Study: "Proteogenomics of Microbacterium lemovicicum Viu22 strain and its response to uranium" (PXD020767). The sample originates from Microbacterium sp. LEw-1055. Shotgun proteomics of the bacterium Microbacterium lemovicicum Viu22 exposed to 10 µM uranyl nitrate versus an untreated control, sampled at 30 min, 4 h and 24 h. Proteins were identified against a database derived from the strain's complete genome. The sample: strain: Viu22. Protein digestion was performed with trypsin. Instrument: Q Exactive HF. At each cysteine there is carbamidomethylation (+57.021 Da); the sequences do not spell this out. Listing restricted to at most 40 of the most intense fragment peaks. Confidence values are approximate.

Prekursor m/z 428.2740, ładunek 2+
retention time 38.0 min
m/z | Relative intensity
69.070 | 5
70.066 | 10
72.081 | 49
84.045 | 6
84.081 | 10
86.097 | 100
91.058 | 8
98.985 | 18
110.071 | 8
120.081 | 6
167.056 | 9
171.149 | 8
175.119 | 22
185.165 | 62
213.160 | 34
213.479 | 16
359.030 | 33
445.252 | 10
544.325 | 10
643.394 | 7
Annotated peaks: 72.081 imm(V), 86.097 imm(L/I), 175.119 y1, 185.165 a2, 213.160 b2, 445.252 y5, 544.325 y6, 643.394 y7
Possible identities:
- IVVVGAAAR [high]
Molecular formula: C38H70N12O10 | Theoretical neutral mass: 854.5338 Da | Error: -0.4 ppm | Intensity explained: 68% | Measured neutral mass: 854.533 Da | Order not fixed by the main ion series: I1-V2, G5-A8